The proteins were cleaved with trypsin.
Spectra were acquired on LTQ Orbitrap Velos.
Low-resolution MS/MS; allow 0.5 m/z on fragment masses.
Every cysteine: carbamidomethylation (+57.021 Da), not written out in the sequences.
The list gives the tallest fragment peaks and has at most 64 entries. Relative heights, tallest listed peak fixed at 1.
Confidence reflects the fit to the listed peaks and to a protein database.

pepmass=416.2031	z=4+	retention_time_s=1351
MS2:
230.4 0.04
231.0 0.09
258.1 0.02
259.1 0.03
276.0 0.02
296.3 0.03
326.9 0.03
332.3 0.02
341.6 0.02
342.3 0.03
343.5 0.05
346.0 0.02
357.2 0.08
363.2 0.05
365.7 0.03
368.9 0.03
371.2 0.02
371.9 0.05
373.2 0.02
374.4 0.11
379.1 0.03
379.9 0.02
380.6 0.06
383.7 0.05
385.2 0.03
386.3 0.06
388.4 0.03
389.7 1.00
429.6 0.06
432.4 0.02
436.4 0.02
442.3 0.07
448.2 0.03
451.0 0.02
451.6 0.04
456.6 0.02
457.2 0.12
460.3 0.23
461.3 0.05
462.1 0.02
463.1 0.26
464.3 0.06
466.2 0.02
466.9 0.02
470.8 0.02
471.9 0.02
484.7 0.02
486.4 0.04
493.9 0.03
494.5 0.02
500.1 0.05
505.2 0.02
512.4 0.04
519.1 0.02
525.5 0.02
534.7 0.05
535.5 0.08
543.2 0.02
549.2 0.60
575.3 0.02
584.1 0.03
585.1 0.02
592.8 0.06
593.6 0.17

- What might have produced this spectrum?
  * QFGNFHKVEDPSEK: 95%

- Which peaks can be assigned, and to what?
  - 463.1: y12(3+) or b12(3+)
- 460.3: y4
- 231.0: y4(2+)
- 357.2: y9(3+) or b6-18(2+)
- 461.3: y4+i
- 363.2: y3

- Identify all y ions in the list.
  y3 and y4.

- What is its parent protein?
  Mucin-5B (MUC5B, Q98UI9), residues 188 to 201 (not unique: other genes encoding it, 1).

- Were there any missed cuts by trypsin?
  It contains 1, located after K7.